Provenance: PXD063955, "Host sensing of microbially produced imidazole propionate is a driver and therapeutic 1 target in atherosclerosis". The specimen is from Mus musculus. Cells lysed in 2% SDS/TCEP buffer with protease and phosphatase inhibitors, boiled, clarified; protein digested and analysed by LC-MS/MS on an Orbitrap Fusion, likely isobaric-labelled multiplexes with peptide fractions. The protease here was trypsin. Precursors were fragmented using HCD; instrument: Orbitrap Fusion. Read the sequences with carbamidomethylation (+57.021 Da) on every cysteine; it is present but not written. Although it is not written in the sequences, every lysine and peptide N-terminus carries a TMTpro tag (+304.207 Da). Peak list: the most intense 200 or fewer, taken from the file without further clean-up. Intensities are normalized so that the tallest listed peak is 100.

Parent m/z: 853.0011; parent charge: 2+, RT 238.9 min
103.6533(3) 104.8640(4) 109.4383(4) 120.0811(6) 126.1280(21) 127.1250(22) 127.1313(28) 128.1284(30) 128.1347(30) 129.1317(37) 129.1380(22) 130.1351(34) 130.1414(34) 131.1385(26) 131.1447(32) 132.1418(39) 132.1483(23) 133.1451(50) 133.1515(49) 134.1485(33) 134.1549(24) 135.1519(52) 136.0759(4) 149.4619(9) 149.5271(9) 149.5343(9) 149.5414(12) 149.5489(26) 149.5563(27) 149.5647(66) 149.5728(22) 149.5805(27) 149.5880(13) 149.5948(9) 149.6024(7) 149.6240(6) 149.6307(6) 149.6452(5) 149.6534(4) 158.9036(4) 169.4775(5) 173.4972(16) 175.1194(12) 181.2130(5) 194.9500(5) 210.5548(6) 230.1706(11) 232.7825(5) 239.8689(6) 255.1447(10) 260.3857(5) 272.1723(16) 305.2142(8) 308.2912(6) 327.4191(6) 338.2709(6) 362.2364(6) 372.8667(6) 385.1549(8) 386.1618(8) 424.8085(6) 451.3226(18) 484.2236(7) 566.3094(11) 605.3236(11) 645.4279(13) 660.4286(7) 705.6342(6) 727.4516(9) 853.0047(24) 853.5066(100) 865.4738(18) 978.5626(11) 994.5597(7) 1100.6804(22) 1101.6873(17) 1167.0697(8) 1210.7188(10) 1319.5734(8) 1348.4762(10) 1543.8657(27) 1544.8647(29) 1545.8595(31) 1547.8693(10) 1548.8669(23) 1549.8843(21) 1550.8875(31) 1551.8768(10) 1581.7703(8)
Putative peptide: GQDIFIIQTIPR (prob. 0.99)
Modified residues: only the fixed ones
Monoisotopic mass: 1703.9895 Da
Matched intensity: 49%
Bonds covered: 6 of 11
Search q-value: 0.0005
Taxon: Mus musculus
Precursor neutral mass: 1703.988 Da
Residues the ladder does not order: Q2-D3, I4-F5, I7-I10
Fragment ions: 175.1194 y1; 272.1723 y2; 727.4516 y6; 1100.6804 y9; 362.2364 b1; 605.3236 b3; 865.4738 b5; 978.5626 b6; 255.1447 y2-NH3; 853.0047 precursor++; 120.0811 F immonium; 305.2142 cleaved tag; 126.1280 reporter ion; 127.1250 reporter ion; 127.1313 reporter ion; 128.1284 reporter ion; 128.1347 reporter ion; 129.1317 reporter ion; 129.1380 reporter ion; 130.1351 reporter ion; 130.1414 reporter ion; 131.1385 reporter ion; 131.1447 reporter ion; 132.1418 reporter ion; 132.1483 reporter ion; 133.1451 reporter ion; 133.1515 reporter ion; 134.1485 reporter ion; 134.1549 reporter ion; 135.1519 reporter ion; 1101.6873 y9 isotope